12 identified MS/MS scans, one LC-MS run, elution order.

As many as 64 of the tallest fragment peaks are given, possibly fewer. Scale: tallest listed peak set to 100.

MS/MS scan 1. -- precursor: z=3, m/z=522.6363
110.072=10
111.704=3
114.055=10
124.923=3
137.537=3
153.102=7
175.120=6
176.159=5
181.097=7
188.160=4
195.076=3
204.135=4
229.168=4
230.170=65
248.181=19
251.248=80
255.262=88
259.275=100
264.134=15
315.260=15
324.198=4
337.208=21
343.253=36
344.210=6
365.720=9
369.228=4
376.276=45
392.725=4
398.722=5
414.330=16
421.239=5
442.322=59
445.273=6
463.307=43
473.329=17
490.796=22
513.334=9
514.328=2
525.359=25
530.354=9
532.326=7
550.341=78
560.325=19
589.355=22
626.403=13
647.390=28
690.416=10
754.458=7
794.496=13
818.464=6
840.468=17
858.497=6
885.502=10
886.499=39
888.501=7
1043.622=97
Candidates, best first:
1) [+229.1629]-IVM[+15.9949]TQTPSSK[+229.1629] (prob. 99%)
PTMs: a TMT 6/10/11-plex tag on the N-terminus, oxidation on M3 and a TMT 6/10/11-plex tag on K10
Monoisotopic mass: 1564.8900 Da
Backbone bonds with an ion: 9 of 9
Precursor neutral mass: 1564.887 Da
Residues the ladder does not order: none
Identified fragments:
- 376.276: y1
- 463.307: y2
- 550.341: y3
- 647.390: y4
- 324.198: y4++
- 343.253: b1
- 442.322: b2
- 589.355: b3
- 690.416: b4
- 818.464: b5
- 532.326: y3-H2O
- 365.720: y5-H2O++
- 858.497: y6-H2O
- 525.359: b3-CH4SO
- 626.403: b4-CH4SO
- 315.260: a1
- 414.330: a2
- 230.170: intact tag

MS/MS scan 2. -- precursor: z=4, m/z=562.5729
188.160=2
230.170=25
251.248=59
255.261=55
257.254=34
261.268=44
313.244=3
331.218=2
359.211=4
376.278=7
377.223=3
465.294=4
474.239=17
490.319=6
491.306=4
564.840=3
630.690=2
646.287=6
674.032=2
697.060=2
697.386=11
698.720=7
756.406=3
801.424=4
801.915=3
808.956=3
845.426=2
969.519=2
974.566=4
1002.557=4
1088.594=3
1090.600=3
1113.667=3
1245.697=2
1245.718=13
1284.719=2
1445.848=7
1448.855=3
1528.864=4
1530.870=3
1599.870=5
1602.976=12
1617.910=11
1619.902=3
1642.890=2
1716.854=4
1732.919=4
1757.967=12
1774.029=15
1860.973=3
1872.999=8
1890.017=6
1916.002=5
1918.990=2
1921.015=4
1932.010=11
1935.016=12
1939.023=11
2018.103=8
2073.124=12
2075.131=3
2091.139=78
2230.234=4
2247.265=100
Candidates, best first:
1) [+229.1629]-EDGNK[+229.1629]PGK[+229.1629]EDNK[+229.1629] (prob. 90%)
PTMs: a TMT 6/10/11-plex tag on the N-terminus, a TMT 6/10/11-plex tag on K5, a TMT 6/10/11-plex tag on K8 and a TMT 6/10/11-plex tag on K12
Monoisotopic mass: 2246.2678 Da
Backbone bonds with an ion: 6 of 11
Protein match: Immunoglobulin G-binding protein A (spa, P38507)
Precursor neutral mass: 2246.262 Da
Residues the ladder does not order: G3-N4, P6-D10
Identified fragments:
- 376.278: y1
- 490.319: y2
- 1245.718: y7
- 1602.976: y8
- 1774.029: y10
- 359.211: b1
- 474.239: b2
- 1002.557: b5
- 1757.967: b10
- 331.218: a1
- 974.566: a5
- 2247.265: precursor
- 230.170: intact tag

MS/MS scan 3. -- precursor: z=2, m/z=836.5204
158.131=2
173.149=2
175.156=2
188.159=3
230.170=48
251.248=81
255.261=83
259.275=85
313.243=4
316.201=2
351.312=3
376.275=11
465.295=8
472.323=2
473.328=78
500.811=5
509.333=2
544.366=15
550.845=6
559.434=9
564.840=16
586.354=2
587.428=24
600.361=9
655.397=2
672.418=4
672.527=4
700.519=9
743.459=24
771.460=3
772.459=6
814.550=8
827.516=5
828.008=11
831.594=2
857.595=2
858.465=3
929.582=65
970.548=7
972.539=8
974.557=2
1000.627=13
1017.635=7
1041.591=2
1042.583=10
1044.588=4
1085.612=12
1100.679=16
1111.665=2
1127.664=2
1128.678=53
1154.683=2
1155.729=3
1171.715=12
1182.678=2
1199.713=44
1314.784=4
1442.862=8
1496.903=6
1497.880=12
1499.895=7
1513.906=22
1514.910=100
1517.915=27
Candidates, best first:
1) [+229.1629]-K[+229.1629]LNDAQAPK[+229.1629] (prob. 99%)
PTMs: a TMT 6/10/11-plex tag on the N-terminus, a TMT 6/10/11-plex tag on K1 and a TMT 6/10/11-plex tag on K9
Monoisotopic mass: 1671.0288 Da
Backbone bonds with an ion: 8 of 8
Protein match: Immunoglobulin G-binding protein A (spa, P38507)
Precursor neutral mass: 1671.026 Da
Residues the ladder does not order: none
Identified fragments:
- 376.275: y1
- 473.328: y2
- 544.366: y3
- 672.418: y4
- 743.459: y5
- 972.539: y7
- 1085.612: y8
- 587.428: b1
- 700.519: b2
- 814.550: b3
- 929.582: b4
- 465.295: b4++
- 1000.627: b5
- 500.811: b5++
- 1128.678: b6
- 564.840: b6++
- 1199.713: b7
- 600.361: b7++
- 655.397: y4-NH3
- 1111.665: b6-NH3
- 1182.678: b7-NH3
- 559.434: a1
- 1100.679: a6
- 1171.715: a7
- 827.516: precursor-H2O++
- 828.008: precursor-NH3++
- 230.170: intact tag

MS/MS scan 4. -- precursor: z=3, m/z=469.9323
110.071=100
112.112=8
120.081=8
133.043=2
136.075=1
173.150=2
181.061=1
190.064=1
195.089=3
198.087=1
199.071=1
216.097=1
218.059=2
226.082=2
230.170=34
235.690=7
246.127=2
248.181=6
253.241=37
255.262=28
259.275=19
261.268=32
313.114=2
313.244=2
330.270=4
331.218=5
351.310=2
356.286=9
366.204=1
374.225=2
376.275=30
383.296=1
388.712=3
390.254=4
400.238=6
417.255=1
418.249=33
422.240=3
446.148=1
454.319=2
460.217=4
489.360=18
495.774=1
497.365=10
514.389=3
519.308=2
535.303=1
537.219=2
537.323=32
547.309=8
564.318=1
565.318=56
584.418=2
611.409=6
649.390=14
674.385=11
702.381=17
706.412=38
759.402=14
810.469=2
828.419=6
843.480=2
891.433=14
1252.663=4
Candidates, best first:
1) [+229.1629]-TSFHGC[+57.0215]IK[+229.1629] (prob. 99%)
PTMs: a TMT 6/10/11-plex tag on the N-terminus, carbamidomethylation on C6 and a TMT 6/10/11-plex tag on K8
Monoisotopic mass: 1406.7746 Da
Backbone bonds with an ion: 7 of 7
Protein match: Laminin subunit alpha-1 (Lama1, P19137)
Residues: 2647-2654
Precursor neutral mass: 1406.775 Da
Residues the ladder does not order: none
Identified fragments:
- 376.275: y1
- 489.360: y2
- 649.390: y3
- 706.412: y4
- 422.240: y5++
- 495.774: y6++
- 331.218: b1
- 418.249: b2
- 565.318: b3
- 702.381: b4
- 759.402: b5
- 460.217: b6++
- 400.238: b2-H2O
- 547.309: b3-H2O
- 390.254: a2
- 537.323: a3
- 674.385: a4
- 190.064: internal GC[+57.0215]-CO
- 195.089: internal HG
- 218.059: internal GC[+57.0215]
- 110.071: Imm-H
- 120.081: Imm-F
- 133.043: Imm-C(cam)
- 230.170: intact tag

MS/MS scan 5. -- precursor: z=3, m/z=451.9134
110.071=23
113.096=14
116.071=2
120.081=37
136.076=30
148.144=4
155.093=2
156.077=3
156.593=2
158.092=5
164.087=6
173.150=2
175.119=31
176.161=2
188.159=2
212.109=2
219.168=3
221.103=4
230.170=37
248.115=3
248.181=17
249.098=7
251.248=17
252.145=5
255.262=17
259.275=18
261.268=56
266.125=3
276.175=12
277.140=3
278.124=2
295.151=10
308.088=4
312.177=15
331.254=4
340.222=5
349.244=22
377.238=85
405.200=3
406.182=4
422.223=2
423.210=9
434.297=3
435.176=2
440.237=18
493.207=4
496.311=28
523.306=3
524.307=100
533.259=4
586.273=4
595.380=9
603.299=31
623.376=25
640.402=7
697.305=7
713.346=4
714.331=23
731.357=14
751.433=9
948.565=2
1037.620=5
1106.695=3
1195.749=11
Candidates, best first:
1) [+229.1629]-FFVQYQHR (prob. 99%)
PTMs: a TMT 6/10/11-plex tag on the N-terminus
Monoisotopic mass: 1352.7192 Da
Backbone bonds with an ion: 7 of 7
Protein match: Galectin-9 (Lgals9, O08573)
Residues: 117-124
Precursor neutral mass: 1352.718 Da
Residues the ladder does not order: none
Identified fragments:
- 175.119: y1
- 312.177: y2
- 156.593: y2++
- 440.237: y3
- 603.299: y4
- 731.357: y5
- 377.238: b1
- 524.307: b2
- 623.376: b3
- 751.433: b4
- 158.092: y1-NH3
- 295.151: y2-NH3
- 422.223: y3-H2O
- 423.210: y3-NH3
- 212.109: y3-NH3++
- 586.273: y4-NH3
- 714.331: y5-NH3
- 349.244: a1
- 496.311: a2
- 595.380: a3
- 266.125: internal QH
- 110.071: Imm-H
- 120.081: Imm-F
- 136.076: Imm-Y
- 230.170: intact tag

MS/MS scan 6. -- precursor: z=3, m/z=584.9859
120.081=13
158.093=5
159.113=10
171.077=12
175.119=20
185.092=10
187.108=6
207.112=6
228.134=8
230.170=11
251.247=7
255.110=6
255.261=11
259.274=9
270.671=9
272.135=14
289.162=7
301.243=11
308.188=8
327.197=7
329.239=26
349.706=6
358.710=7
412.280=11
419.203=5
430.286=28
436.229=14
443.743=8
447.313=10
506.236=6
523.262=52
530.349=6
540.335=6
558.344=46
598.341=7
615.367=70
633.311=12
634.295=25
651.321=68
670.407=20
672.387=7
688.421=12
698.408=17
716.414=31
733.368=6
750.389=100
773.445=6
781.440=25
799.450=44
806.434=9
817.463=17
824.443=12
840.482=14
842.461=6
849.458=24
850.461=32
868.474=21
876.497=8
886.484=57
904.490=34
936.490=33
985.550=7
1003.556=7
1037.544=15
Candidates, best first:
1) [+229.1629]-VTQGTTSVVQSFNR (prob. 99%)
PTMs: a TMT 6/10/11-plex tag on the N-terminus
Monoisotopic mass: 1751.9369 Da
Backbone bonds with an ion: 13 of 13
Precursor neutral mass: 1751.936 Da
Residues the ladder does not order: none
Identified fragments:
- 175.119: y1
- 289.162: y2
- 436.229: y3
- 523.262: y4
- 651.321: y5
- 750.389: y6
- 849.458: y7
- 936.490: y8
- 1037.544: y9
- 329.239: b1
- 430.286: b2
- 558.344: b3
- 615.367: b4
- 716.414: b5
- 817.463: b6
- 904.490: b7
- 1003.556: b8
- 158.093: y1-NH3
- 272.135: y2-NH3
- 419.203: y3-NH3
- 506.236: y4-NH3
- 633.311: y5-H2O
- 634.295: y5-NH3
- 733.368: y6-NH3
- 412.280: b2-H2O
- 540.335: b3-H2O
- 598.341: b4-NH3
- 698.408: b5-H2O
- 799.450: b6-H2O
- 886.484: b7-H2O
- 985.550: b8-H2O
- 301.243: a1
- 530.349: a3
- 688.421: a5
- 876.497: a7
- 159.113: internal SV-CO
- 187.108: internal SV
- 228.134: internal VQ
- 120.081: Imm-F
- 230.170: intact tag

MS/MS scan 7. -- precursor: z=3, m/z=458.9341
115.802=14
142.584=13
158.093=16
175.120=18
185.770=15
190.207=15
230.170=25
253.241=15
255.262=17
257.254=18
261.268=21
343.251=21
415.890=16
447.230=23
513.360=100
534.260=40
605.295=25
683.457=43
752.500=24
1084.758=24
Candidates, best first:
1) [+229.1629]-LLGLGSASGSAGR (prob. 99%)
PTMs: a TMT 6/10/11-plex tag on the N-terminus
Monoisotopic mass: 1373.7830 Da
Backbone bonds with an ion: 7 of 12
Protein match: Multiple myeloma tumor-associated protein 2 homolog (Mmtag2, Q99LX5)
Residues: 118-130
Precursor neutral mass: 1373.780 Da
Residues the ladder does not order: L2-G3, L4-G5, G9-G12
Identified fragments:
- 175.120: y1
- 447.230: y5
- 534.260: y6
- 605.295: y7
- 343.251: b1
- 513.360: b3
- 683.457: b5
- 158.093: y1-NH3
- 752.500: b6-H2O
- 230.170: intact tag

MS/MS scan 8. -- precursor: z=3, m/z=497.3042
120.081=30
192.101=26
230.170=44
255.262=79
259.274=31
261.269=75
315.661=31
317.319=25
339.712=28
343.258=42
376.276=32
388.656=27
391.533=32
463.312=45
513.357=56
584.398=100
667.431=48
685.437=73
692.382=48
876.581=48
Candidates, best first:
1) [+229.1629]-ILGATIDNSK[+229.1629] (prob. 99%)
PTMs: a TMT 6/10/11-plex tag on the N-terminus and a TMT 6/10/11-plex tag on K10
Monoisotopic mass: 1488.8917 Da
Backbone bonds with an ion: 7 of 9
Protein match: Keratin, type I cytoskeletal 19 (Krt19, P19001)
Residues: 144-153
Precursor neutral mass: 1488.891 Da
Residues the ladder does not order: L2-G3, D7-N8
Identified fragments:
- 376.276: y1
- 463.312: y2
- 692.382: y4
- 343.258: b1
- 513.357: b3
- 584.398: b4
- 685.437: b5
- 667.431: b5-H2O
- 230.170: intact tag

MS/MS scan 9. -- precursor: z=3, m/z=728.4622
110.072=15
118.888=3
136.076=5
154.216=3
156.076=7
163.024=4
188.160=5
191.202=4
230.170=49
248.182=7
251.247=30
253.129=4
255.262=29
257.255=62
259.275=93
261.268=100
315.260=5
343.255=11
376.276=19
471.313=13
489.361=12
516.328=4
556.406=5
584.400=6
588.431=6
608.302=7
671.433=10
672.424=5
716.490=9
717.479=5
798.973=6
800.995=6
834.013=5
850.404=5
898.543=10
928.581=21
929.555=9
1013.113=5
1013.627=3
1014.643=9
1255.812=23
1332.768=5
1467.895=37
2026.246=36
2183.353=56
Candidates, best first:
1) [+229.1629]-LQLSVQK[+229.1629]PDQVIK[+229.1629] (prob. 99%)
PTMs: a TMT 6/10/11-plex tag on the N-terminus, a TMT 6/10/11-plex tag on K7 and a TMT 6/10/11-plex tag on K13
Monoisotopic mass: 2182.3658 Da
Backbone bonds with an ion: 9 of 12
Protein match: Mediator of RNA polymerase II transcription subunit 28 (Med28, Q920D3)
Residues: 100-112
Precursor neutral mass: 2182.365 Da
Residues the ladder does not order: V5-K7, P8-D9
Identified fragments:
- 376.276: y1
- 489.361: y2
- 588.431: y3
- 716.490: y4
- 928.581: y6
- 343.255: b1
- 471.313: b2
- 584.400: b3
- 671.433: b4
- 1255.812: b7
- 1467.895: b9
- 315.260: a1
- 556.406: a3
- 672.424: internal SVQK[+229.1629]
- 230.170: intact tag

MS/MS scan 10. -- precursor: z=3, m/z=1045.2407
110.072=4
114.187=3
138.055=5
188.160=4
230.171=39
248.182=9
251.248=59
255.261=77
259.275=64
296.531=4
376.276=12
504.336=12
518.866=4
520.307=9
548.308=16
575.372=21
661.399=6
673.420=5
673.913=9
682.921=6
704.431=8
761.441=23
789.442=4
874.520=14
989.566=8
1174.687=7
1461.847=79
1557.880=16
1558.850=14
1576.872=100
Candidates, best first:
1) [+229.1629]-NGFIQSLK[+229.1629]DDPSQSANVLGEAQK[+229.1629] (prob. 99%)
PTMs: a TMT 6/10/11-plex tag on the N-terminus, a TMT 6/10/11-plex tag on K8 and a TMT 6/10/11-plex tag on K23
Monoisotopic mass: 3132.7024 Da
Backbone bonds with an ion: 11 of 22
Protein match: Immunoglobulin G-binding protein A (spa, P38507)
Residues: 62-84
Precursor neutral mass: 3132.700 Da
Residues the ladder does not order: N1-F3, I4-Q5, S6-L7, P11-V17, G19-E20
Identified fragments:
- 376.276: y1
- 504.336: y2
- 575.372: y3
- 761.441: y5
- 874.520: y6
- 548.308: b3
- 789.442: b5
- 989.566: b7
- 673.913: b8++
- 1461.847: b9
- 1576.872: b10
- 1558.850: b10-H2O
- 520.307: a3
- 230.171: intact tag

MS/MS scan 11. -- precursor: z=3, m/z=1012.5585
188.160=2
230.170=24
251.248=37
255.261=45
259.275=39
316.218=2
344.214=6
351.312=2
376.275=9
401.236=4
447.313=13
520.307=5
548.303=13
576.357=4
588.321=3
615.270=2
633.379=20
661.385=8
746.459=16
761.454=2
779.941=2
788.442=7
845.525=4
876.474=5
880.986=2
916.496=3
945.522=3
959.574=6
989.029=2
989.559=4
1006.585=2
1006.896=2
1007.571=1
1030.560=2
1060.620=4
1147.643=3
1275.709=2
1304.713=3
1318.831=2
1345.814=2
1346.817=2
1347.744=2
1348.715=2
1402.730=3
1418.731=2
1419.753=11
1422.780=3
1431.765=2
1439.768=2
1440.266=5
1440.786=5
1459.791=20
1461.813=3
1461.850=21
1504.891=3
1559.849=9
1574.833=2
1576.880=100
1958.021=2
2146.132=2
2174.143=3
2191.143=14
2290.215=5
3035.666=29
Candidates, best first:
1) [+229.1629]-NGFIQSLK[+229.1629]DDPSQSTNVLGEAK[+229.1629] (prob. 99%)
PTMs: a TMT 6/10/11-plex tag on the N-terminus, a TMT 6/10/11-plex tag on K8 and a TMT 6/10/11-plex tag on K22
Monoisotopic mass: 3034.6544 Da
Backbone bonds with an ion: 19 of 21
Protein match: Immunoglobulin G-binding protein A (spa, P38507)
Residues: 123-144
Precursor neutral mass: 3034.654 Da
Residues the ladder does not order: Q5-S6, P11-S12
Identified fragments:
- 376.275: y1
- 447.313: y2
- 576.357: y3
- 633.379: y4
- 746.459: y5
- 845.525: y6
- 959.574: y7
- 1060.620: y8
- 1147.643: y9
- 1275.709: y10
- 1459.791: y12
- 1574.833: y13
- 344.214: b1
- 401.236: b2
- 548.303: b3
- 661.385: b4
- 876.474: b6
- 989.559: b7
- 1346.817: b8
- 1461.850: b9
- 1576.880: b10
- 880.986: b12++
- 2191.143: b16
- 2290.215: b17
- 1559.849: b10-NH3
- 779.941: b10-H2O++
- 1958.021: b14-H2O
- 2174.143: b16-NH3
- 316.218: a1
- 520.307: a3
- 1318.831: a8
- 1006.896: precursor-NH3+++
- 3035.666: precursor
- 588.321: internal K[+229.1629]DD
- 615.270: internal PSQSTN
- 230.170: intact tag

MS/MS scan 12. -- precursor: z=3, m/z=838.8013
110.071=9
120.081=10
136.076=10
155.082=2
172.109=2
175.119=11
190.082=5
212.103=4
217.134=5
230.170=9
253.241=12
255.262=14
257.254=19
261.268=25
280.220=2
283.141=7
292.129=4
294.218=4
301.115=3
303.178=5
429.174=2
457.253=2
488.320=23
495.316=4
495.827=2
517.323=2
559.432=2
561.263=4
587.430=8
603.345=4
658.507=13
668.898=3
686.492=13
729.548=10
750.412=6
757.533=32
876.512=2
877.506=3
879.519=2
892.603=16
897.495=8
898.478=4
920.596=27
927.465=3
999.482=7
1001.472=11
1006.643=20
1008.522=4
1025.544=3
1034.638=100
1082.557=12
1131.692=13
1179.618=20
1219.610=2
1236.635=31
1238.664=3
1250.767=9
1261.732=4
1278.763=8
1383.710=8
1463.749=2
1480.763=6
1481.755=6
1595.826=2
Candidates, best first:
1) [+229.1629]-K[+229.1629]VAYNPFGPGQFFDLSIR (prob. 99%)
PTMs: a TMT 6/10/11-plex tag on the N-terminus and a TMT 6/10/11-plex tag on K1
Monoisotopic mass: 2513.3837 Da
Backbone bonds with an ion: 15 of 17
Protein match: Galectin-4 (Lgals4, Q8K419)
Residues: 265-282
Precursor neutral mass: 2513.382 Da
Residues the ladder does not order: L15-I17
Identified fragments:
- 175.119: y1
- 488.320: y4
- 603.345: y5
- 750.412: y6
- 897.495: y7
- 1025.544: y8
- 1082.557: y9
- 1179.618: y10
- 1236.635: y11
- 1383.710: y12
- 1480.763: y13
- 587.430: b1
- 294.218: b1++
- 686.492: b2
- 757.533: b3
- 920.596: b4
- 1034.638: b5
- 1131.692: b6
- 1278.763: b7
- 1008.522: y8-NH3
- 1219.610: y11-NH3
- 1463.749: y13-NH3
- 1261.732: b7-NH3
- 559.432: a1
- 658.507: a2
- 729.548: a3
- 892.603: a4
- 1006.643: a5
- 1250.767: a7
- 155.082: internal GP
- 212.103: internal NP
- 283.141: internal PGQ
- 120.081: Imm-F
- 136.076: Imm-Y
- 230.170: intact tag
- 1481.755: y13 M+1

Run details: Organism(s): Mus musculus. Conditions of this sample: material: small intestinal organoids. The digestion used trypsin. Spectrometer: Orbitrap Exploris 480.